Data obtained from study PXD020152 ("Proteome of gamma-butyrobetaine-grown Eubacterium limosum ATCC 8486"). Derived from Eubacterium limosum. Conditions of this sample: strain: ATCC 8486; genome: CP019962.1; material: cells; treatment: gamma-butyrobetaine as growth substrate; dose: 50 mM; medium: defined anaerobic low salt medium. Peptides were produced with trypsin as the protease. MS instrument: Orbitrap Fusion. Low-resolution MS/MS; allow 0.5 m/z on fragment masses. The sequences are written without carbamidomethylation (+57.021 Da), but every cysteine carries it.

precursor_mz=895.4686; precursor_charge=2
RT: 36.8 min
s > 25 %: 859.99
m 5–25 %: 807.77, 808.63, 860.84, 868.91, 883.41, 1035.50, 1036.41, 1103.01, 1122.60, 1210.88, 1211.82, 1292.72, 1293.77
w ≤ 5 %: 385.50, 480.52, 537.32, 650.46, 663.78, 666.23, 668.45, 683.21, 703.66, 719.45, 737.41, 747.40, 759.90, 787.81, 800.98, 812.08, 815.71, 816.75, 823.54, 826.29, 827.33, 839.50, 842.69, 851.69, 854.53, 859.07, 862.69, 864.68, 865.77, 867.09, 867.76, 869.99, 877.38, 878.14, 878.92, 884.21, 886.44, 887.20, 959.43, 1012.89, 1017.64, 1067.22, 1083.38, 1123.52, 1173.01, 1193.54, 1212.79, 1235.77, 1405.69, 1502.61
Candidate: TIGILGLSPDFGTDDLR, probability 99%
PTMs: none
Chemical formula: C79H128N20O27
Mass error: -1.7 ppm
Share of listed intensity explained: 25%
Cleavages seen: 6 of 16
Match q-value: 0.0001
Neutral mass: 1788.923 Da
Ions assigned: 823.54 (y7), 1035.50 (y9), 1122.60 (y10), 1235.77 (y11), 1292.72 (y12), 1405.69 (y13), 703.66 (y13 2+), 668.45 (b7), 480.52 (b5-H2O), 537.32 (b6-H2O), 650.46 (b7-H2O), 737.41 (b8-H2O), 1036.41 (y9 isotope), 1123.52 (y10 isotope), 1293.77 (y12 isotope)